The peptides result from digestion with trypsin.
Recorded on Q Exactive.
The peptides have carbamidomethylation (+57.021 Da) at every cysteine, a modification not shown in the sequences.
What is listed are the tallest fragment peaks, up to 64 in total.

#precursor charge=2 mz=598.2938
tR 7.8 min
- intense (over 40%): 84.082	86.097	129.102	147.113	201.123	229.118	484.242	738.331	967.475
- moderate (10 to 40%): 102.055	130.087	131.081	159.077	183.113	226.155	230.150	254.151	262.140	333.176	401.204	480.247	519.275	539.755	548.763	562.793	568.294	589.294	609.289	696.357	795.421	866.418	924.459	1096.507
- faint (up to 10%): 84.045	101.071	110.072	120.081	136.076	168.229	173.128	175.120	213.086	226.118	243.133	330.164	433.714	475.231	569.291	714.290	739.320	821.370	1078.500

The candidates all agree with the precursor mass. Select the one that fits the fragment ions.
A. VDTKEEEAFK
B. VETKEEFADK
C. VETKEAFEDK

It is B, VETKEEFADK. b and y ion matches: 3 for A, 14 for B and 12 for C.

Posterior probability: 99%
Fragment annotation:
| m/z | ion |
|---|---|
| 147.113 | y1 +K |
| 262.140 | y2 +D |
| 333.176 | y3 +A |
| 480.247 | y4 +F |
| 609.289 | y5 +E |
| 738.331 | y6 +E |
| 866.418 | y7 +K |
| 433.714 | y7^2 |
| 967.475 | y8 +T |
| 484.242 | y8^2 |
| 1096.507 | y9 +E |
| 548.763 | y9^2 |
| 229.118 | b2 +VE |
| 330.164 | b3 +T |
| 129.102 | y1-H2O |
| 130.087 | y1-NH3 |
| 475.231 | y8-H2O^2 |
| 1078.500 | y9-H2O |
| 539.755 | y9-H2O^2 |
| 569.291 | b5-H2O |
| 201.123 | a2 |
| 589.294 | parent-H2O^2 |
| 230.150 | internal-TK |
| 84.045 | Imm-E-H2O |
| 84.082 | Imm-K-NH3 |
| 102.055 | Imm-E |
| 120.081 | Imm-F |